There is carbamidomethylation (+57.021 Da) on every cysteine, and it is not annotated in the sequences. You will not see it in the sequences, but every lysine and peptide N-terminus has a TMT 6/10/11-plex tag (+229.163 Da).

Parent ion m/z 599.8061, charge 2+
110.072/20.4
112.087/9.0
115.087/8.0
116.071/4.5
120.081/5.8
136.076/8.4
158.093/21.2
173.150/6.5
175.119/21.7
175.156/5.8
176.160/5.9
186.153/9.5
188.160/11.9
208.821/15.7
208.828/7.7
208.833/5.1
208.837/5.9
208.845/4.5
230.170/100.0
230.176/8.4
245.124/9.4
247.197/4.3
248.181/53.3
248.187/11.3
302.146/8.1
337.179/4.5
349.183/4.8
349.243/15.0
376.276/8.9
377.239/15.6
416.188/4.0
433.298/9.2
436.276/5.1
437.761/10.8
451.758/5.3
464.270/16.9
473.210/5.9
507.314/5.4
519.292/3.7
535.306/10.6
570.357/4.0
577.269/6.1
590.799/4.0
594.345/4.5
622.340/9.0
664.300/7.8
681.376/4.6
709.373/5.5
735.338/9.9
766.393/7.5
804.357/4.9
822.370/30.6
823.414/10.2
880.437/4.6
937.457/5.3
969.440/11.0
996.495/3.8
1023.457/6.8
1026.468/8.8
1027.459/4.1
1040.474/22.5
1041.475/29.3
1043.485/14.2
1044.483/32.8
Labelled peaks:
175.12 → y1 +R
577.27 → y7
664.30 → y8 +S
735.34 → y9 +A
822.37 → y10 +S
377.24 → b1 +F
464.27 → b2 +S
535.31 → b3 +A
622.34 → b4 +S
709.37 → b5 +S
766.39 → b6 +G
823.41 → b7 +G
880.44 → b8 +G
937.46 → b9 +G
158.09 → y1-NH3
245.12 → y2-NH3
302.15 → y3-NH3
416.19 → y5-NH3
473.21 → y6-NH3
804.36 → y10-H2O
349.24 → a1
436.28 → a2
507.31 → a3
594.35 → a4
681.38 → a5
590.80 → parent-H2O(2+)
112.09 → imm(R-NH3)
120.08 → imm(F)
230.17 → tag ion
Suggested sequence: FSASSGGGGSR - 0.99
Chemical formula: C46[13C]4H80N15[15N]O18 | Calculated mass: 1197.5941 Da | Error: +3.0 ppm | Matched intensity: 49% | Protein: Eukaryotic translation initiation factor 4 gamma 2 (EIF4G2, P78344) | Measured neutral mass: 1197.598 Da | Stretches of unproven order: none

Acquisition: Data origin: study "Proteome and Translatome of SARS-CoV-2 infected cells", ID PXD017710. The sample is from Homo sapiens. Sample details: run type: fraction series; material: cells; fraction: 6. Digestion was done with trypsin. Note that the data were acquired on Q Exactive HF with HCD fragmentation.